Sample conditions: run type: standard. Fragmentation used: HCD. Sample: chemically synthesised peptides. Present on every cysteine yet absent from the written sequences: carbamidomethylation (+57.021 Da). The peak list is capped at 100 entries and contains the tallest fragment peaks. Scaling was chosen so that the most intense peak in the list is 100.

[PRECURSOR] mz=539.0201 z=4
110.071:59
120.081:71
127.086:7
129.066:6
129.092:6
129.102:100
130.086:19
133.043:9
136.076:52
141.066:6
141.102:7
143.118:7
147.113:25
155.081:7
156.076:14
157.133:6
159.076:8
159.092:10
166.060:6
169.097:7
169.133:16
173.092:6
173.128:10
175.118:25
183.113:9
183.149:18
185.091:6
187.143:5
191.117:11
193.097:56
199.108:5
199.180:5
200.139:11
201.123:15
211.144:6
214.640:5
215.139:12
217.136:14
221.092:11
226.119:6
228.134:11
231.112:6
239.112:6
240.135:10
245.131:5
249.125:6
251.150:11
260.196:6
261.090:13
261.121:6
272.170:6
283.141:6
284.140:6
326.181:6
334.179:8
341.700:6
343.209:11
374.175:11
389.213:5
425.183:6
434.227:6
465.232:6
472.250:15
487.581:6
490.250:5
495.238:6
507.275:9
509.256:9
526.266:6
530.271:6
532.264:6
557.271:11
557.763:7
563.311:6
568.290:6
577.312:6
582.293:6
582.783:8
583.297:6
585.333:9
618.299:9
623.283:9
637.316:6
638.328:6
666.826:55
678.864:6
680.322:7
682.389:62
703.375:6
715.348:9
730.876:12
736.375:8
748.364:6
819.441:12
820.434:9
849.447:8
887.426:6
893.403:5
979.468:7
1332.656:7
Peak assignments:
m/z 175.118: y1
m/z 272.170: y2
m/z 343.209: y3
m/z 472.250: y4
m/z 585.333: y5
m/z 682.389: y6
m/z 341.700: y6++
m/z 819.441: y7
m/z 979.468: y8
m/z 490.250: y8++
m/z 582.783: y10++
m/z 618.299: y11++
m/z 1332.656: y12
m/z 666.826: y12++
m/z 730.876: y13++
m/z 487.581: y13+++
m/z 221.092: b2
m/z 334.179: b3
m/z 326.181: y3-NH3
m/z 193.097: a2
m/z 283.141: internal PAN
m/z 374.175: internal LME
m/z 110.071: H immonium
m/z 133.043: C(cam) immonium
m/z 136.076: Y immonium
Likeliest peptide: GYLMEVKPANACHPIEAPR - 99%
Chemical formula: C94H149N27O27S2; Theoretical neutral mass: 2152.0558 Da; Observed mass: 2152.051 Da; Order not fixed by the main ion series: G1-Y2, M4-V6, N10-A11